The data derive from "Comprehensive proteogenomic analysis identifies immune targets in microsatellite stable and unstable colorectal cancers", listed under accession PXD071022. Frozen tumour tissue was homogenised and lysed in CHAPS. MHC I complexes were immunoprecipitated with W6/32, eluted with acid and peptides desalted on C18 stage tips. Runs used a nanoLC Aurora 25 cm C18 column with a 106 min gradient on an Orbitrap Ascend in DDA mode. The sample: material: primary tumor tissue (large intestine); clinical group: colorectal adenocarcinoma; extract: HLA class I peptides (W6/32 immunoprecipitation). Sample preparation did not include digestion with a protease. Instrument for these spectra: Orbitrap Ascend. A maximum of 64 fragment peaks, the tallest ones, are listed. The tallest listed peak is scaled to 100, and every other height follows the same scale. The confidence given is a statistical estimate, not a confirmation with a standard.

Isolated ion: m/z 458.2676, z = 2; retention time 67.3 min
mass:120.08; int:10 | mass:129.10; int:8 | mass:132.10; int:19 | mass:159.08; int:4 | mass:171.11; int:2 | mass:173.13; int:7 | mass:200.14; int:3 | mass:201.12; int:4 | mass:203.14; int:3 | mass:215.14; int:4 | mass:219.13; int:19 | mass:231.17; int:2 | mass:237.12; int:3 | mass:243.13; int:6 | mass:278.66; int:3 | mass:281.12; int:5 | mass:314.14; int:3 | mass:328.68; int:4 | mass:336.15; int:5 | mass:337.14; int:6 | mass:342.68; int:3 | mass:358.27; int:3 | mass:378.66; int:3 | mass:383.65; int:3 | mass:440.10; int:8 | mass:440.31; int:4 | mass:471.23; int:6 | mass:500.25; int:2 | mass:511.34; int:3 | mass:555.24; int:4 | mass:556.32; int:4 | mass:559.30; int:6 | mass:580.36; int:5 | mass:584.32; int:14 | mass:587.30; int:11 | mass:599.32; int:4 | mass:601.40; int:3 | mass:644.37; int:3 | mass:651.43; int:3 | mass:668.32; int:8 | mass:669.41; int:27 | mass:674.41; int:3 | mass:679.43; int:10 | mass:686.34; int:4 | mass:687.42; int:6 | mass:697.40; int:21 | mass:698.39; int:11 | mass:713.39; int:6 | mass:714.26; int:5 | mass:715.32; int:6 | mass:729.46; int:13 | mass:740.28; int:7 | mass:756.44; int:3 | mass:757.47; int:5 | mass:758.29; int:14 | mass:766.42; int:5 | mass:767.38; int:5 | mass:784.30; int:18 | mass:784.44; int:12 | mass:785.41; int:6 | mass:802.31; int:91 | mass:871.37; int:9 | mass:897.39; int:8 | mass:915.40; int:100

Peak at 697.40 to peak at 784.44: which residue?
The gap amounts to 87.04; the matching residue is serine (S) at residue mass 87.03.

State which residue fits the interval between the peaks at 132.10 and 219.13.
A gap of 87.03 fits serine (S), residue mass 87.03.

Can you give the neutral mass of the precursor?
Neutral mass: 914.521 Da; formula: (m/z − 1.00728) × 2.

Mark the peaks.
y1 +L at 132.10 | y2 +S at 219.13 | y5 +RLI at 601.40 | y6 +Q at 729.46 | b4 at 471.23 | b5 +L at 584.32 | b6 +I at 697.40 | b7 +S at 784.44 | y2-H2O at 201.12 | b7-H2O at 766.42 | a2 at 159.08 | a5 at 556.32 | a6 at 669.41 | a7 at 756.44

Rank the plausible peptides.
GEQRLISL, 99%

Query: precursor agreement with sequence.
The calculated m/z equals 458.2665; accordingly, the error equals +2.3 ppm.

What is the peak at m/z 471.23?
At m/z 471.23 the ion is b4, which denotes the first 4 residues (GEQR), charge 1+.